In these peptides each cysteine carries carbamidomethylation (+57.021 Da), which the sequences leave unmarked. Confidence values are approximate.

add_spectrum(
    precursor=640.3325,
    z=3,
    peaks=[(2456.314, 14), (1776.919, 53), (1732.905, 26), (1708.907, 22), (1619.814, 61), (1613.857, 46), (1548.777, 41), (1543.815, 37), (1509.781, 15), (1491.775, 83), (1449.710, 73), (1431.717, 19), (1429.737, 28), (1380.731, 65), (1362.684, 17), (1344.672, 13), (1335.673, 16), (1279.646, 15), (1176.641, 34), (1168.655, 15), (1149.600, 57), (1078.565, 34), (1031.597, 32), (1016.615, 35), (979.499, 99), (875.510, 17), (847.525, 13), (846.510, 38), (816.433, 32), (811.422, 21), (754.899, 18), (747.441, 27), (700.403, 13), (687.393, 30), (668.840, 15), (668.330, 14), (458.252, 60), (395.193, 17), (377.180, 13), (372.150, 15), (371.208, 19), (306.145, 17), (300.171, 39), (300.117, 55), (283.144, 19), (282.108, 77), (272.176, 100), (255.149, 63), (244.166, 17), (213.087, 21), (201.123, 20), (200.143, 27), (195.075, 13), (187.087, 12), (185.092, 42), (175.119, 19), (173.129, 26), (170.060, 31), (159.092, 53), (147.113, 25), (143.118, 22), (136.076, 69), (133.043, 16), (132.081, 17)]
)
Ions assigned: 175.119 is y1 +R, 458.252 is y3 +PW, 687.393 is y5 +TK, 816.433 is y6 +E, 979.499 is y7 +Y, 1078.565 is y8 +V, 1149.600 is y9 +A, 1335.673 is y11 +GE, 1449.710 is y12 +N, 1548.777 is y13 +V, 1619.814 is y14 +A, 1732.905 is y15 +L, 300.171 is b2 +WL, 371.208 is b3 +A, 272.176 is a2, 372.150 is internal NGEA, 136.076 is immonium Y, 159.092 is immonium W
Plausible peptides:
1. WLAVNGEAVYETKPWR (firm, 99%)
Elemental formula: C90H131N23O24; Bond coverage: 12 of 15; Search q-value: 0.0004; Precursor neutral mass: 1917.976 Da

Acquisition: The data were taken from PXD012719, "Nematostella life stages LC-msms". This one is from Nematostella vectensis. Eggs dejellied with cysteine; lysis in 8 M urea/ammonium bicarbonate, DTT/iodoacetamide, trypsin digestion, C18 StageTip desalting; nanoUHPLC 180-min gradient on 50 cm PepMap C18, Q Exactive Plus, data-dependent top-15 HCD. Proteins were cut into peptides with trypsin. Note that fragments of known charge are reported as if singly charged.